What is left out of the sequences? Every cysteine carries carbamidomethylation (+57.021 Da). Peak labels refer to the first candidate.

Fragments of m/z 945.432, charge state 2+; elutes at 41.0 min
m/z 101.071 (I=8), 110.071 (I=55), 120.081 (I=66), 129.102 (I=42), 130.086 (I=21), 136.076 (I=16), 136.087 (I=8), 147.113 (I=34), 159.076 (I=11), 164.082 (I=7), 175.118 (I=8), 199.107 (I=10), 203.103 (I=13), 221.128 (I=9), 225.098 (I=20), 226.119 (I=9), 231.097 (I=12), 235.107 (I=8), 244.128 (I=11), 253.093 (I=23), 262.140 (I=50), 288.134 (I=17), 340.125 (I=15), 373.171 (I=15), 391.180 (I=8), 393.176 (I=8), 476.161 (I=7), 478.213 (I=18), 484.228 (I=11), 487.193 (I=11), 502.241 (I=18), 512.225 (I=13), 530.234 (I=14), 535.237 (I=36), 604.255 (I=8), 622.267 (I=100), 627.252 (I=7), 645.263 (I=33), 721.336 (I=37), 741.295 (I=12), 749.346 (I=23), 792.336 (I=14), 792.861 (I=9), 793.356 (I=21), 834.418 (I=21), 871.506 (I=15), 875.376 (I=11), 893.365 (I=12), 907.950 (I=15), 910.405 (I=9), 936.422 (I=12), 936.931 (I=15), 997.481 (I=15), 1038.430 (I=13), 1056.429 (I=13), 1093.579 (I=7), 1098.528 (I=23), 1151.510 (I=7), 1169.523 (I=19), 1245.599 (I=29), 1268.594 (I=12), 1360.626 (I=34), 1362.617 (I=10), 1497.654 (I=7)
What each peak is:
110.07 immonium H
120.08 immonium F
129.10 y1-H2O
130.09 y1-NH3
136.08 immonium Y
147.11 y1
159.08 b2
225.10 int. SH
235.11 int. SF
244.13 y2-H2O
253.09 int. HD
262.14 y2
288.13 b3-H2O
340.13 int. SHD
373.17 y3-H2O
391.18 y3
393.18 b4
478.21 y4
487.19 int. FSHD
502.24 a5
512.23 b5-H2O
530.23 b5
535.24 y5
604.26 y6-H2O
622.27 y6
627.25 b6-H2O
645.26 b6
721.34 y7
749.35 y13^2
792.34 b7
792.86 y14^2
834.42 y8
936.42 precursor-H2O^2
936.93 precursor-H2O^2 M+1
997.48 y9
1038.43 b9-H2O
1098.53 y10
1151.51 b10-H2O
1169.52 b10
1245.60 y11
1268.59 b11
1360.63 y12
Call: ASFSHDFTYLVSGSEDK
Assignment confidence: high, 99%
Modified residues: none; Share of listed intensity explained: 80%; From protein: WD repeat-containing protein 44 (WDR44, Q5JSH3); Taxon: Homo sapiens; Precursor neutral mass: 1888.849 Da; Order not fixed by the main ion series: A1-S2

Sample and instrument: Source species: Homo sapiens. Sample conditions: run type: fraction series; strain: HCCLM3; material: cells; health: hepatocellular carcinoma; method: Q Exactive, data-dependent LC-MS/MS. Peptides were fragmented with HCD.